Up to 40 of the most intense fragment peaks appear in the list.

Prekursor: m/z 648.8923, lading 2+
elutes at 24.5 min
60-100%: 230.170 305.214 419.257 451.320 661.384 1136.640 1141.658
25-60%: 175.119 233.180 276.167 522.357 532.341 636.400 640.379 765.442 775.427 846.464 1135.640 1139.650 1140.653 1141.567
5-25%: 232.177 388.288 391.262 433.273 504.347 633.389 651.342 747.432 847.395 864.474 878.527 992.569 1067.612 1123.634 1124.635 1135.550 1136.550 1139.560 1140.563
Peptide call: [+304.2071]-GGIEGGAK[+304.2071]
Estimated probability: 0.98
Mods: a TMTpro tag on the N-terminus and a TMTpro tag on K8
Elemental formula: C44[13C]14H99N11[15N]4O17
Precursor error: +0.5 ppm
Share of listed intensity explained: 49%
Cleavages seen: 5 of 7
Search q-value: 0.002
Observed mass: 1295.770 Da
Residues the ladder does not order: G1-G2
Fragment ions: 305.21 [intact tag]; 391.26 [a2+]; 419.26 [b2+]; 451.32 [y1+]; 504.35 [a3+]; 522.36 [y2+]; 532.34 [b3+]; 633.39 [a4+]; 636.40 [y4+]; 640.38 [prec-NH3++]; 661.38 [b4+]; 747.43 [y5-H2O+]; 765.44 [y5+]; 775.43 [b6+]; 846.46 [b7+]; 878.53 [y6+]

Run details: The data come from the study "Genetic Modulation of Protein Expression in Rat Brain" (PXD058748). Material from Rattus norvegicus was analysed. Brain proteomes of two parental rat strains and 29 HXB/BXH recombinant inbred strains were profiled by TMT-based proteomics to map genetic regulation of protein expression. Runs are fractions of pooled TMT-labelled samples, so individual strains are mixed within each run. Conditions of this sample: material: whole brain. Enzyme used for proteolysis: trypsin. The spectra come from Orbitrap Fusion, and fragmentation was by HCD.